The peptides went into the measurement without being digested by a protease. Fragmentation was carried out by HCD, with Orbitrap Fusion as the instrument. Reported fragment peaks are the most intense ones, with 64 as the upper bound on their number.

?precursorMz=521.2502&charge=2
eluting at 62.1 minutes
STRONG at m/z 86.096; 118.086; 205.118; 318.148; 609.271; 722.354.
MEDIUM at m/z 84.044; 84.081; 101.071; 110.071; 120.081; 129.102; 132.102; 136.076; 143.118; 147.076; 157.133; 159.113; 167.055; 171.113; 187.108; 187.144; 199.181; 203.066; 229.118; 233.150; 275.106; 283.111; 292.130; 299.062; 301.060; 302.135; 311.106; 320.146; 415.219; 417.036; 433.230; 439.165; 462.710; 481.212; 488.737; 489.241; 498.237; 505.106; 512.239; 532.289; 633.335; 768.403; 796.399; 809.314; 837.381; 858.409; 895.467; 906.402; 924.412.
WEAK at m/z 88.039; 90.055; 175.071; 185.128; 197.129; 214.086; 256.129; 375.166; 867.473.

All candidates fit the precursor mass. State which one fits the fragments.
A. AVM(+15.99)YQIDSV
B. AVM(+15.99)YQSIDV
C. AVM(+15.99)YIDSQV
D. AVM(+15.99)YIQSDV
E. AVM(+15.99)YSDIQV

(A)
b and y ions matched: 11 for A, 7 for B, 5 for C, 7 for D and 5 for E.

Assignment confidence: 99%
Fragment ions: 118.086 is y1, 205.118 is y2, 320.146 is y3, 433.230 is y4, 171.113 is b2, 318.148 is b3, 481.212 is b4, 609.271 is b5, 722.354 is b6, 837.381 is b7, 924.412 is b8, 187.108 is y2-H2O, 302.135 is y3-H2O, 415.219 is y4-H2O, 906.402 is b8-H2O, 143.118 is a2, 512.239 is p-H2O^2, 175.071 is int DS-CO, 203.066 is int DS, 229.118 is int ID, 283.111 is int M(+15.99)Y-CO, 292.130 is int YQ, 311.106 is int M(+15.99)Y, 439.165 is int M(+15.99)YQ, 84.044 is imm. Q-NH3, 86.096 is imm. L/I, 88.039 is imm. D, 101.071 is imm. Q, 136.076 is imm. Y